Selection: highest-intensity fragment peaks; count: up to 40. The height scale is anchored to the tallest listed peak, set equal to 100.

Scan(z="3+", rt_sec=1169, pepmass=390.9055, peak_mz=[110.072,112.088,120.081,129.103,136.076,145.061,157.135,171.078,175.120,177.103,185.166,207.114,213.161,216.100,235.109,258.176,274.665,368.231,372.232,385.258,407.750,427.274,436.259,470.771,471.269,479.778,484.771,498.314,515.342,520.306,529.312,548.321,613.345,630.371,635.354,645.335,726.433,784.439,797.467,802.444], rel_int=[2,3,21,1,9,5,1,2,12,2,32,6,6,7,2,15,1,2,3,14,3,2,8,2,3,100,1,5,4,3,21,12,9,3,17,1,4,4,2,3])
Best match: LVSGALDALRR
Confidence in the match: high
Precursor mass error: +5.6 ppm
Backbone bonds with an ion: 8 of 10
From protein: 6,7-dimethyl-8-ribityllumazine synthase (ribH, A0A8S0WZ77)
Position in protein: 30-40
Taxon: Acididesulfobacillus acetoxydans
Order not shown by the fragments: A8-R10
Peaks accounted for: [(112.088, "imm(R-NH3)"), (145.061, "internal-SG"), (175.120, "y1"), (185.166, "a2"), (213.161, "b2"), (216.100, "internal-SGA"), (258.176, "y4 2+"), (372.232, "y6 2+"), (407.750, "y7 2+"), (436.259, "y8 2+"), (470.771, "y9-H2O 2+"), (471.269, "y9-NH3 2+"), (479.778, "y9 2+"), (498.314, "y4-NH3"), (515.342, "y4"), (520.306, "y10-H2O 2+"), (529.312, "y10 2+"), (613.345, "y5-NH3"), (630.371, "y5"), (726.433, "y6-NH3"), (797.467, "y7-NH3")]

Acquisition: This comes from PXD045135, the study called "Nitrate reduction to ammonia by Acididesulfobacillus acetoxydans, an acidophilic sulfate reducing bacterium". The analysed material came from Acididesulfobacillus acetoxydans. The peptides come from proteins digested with trypsin. Fragmentation: HCD; instrument: Orbitrap Exploris 480.